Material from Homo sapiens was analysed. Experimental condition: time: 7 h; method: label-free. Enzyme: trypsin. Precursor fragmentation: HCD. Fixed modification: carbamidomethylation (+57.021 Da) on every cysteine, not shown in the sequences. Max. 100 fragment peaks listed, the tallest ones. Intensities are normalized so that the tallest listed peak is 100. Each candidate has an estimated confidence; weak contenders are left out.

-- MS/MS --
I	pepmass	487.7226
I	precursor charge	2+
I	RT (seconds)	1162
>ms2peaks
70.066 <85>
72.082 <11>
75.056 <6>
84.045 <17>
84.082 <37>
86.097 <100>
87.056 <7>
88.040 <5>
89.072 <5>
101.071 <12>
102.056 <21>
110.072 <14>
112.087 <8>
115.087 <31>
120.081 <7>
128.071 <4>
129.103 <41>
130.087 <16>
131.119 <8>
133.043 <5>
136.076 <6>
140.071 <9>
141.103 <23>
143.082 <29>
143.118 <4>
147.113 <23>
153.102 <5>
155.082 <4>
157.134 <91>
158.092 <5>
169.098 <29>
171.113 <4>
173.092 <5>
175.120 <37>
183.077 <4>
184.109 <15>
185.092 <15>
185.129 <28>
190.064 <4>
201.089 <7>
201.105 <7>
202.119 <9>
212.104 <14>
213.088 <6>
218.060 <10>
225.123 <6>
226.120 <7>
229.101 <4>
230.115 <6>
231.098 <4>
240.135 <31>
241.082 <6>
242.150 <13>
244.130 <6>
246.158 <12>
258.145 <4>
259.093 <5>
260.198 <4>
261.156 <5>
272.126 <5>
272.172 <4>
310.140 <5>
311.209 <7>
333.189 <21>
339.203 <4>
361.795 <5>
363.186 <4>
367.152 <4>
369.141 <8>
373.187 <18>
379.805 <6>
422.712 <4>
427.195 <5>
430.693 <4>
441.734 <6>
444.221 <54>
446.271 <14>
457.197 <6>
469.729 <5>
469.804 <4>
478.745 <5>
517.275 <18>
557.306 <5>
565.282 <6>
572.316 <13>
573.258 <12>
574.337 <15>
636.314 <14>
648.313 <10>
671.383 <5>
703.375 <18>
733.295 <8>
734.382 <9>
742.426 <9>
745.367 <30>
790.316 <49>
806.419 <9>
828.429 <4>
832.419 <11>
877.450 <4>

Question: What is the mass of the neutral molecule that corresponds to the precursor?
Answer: In daltons, 973.431, from (m/z − 1.00728) × 2.

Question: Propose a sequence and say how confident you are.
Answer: ALGCEPGDR, very likely

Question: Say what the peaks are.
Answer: 175.120 is y(1), 444.221 is y(4), 573.258 is y(5), 733.295 is y(6), 367.152 is y(6) 2+, 790.316 is y(7), 185.129 is b(2), 242.150 is b(3), 158.092 is y(1)-NH3, 427.195 is y(4)-NH3, 157.134 is a(2), 70.066 is immonium P, 84.045 is immonium E-H2O, 86.097 is immonium L/I, 88.040 is immonium D, 102.056 is immonium E, 112.087 is immonium R-NH3, 133.043 is immonium C(cam)

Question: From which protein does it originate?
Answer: Mitochondrial basic amino acids transporter (SLC25A29, Q8N8R3), residues 178 to 186.

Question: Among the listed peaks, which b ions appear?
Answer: b2 and b3.

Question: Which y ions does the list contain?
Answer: y1, y4, y5, y6 and y7.